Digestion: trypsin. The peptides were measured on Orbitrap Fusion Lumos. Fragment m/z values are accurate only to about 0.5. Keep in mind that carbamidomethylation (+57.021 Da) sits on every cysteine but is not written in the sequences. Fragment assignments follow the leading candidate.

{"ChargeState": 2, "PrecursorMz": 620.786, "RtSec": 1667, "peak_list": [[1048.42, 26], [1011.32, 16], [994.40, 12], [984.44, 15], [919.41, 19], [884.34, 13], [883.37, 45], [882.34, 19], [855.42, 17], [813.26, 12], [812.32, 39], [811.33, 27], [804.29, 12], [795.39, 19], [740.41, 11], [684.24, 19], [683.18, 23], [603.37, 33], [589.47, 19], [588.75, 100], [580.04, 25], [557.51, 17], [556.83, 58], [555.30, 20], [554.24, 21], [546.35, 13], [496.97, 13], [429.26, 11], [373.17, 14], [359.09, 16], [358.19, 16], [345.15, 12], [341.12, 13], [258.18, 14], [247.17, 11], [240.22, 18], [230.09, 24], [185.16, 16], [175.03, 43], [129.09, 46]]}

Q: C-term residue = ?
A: Arginine (R)

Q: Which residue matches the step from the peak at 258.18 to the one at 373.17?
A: The two peaks differ by 114.99; this matches aspartate (D), residue mass 115.03.

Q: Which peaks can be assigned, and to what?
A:
y1 175.03
y3 359.09
y9 2+ 556.83
b2 258.18
b3 373.17
b7 882.34
y3-H2O 341.12
b2-H2O 240.22
b9-H2O 1048.42
a2 230.09
a3 345.15

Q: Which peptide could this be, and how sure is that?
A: KEDM(+15.99)SM(+15.99)QAIR
Confidence: confident
Also possible: none found

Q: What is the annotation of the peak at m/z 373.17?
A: The ion b3 accounts for m/z 373.17: the first 3 residues (KED), charge 1+.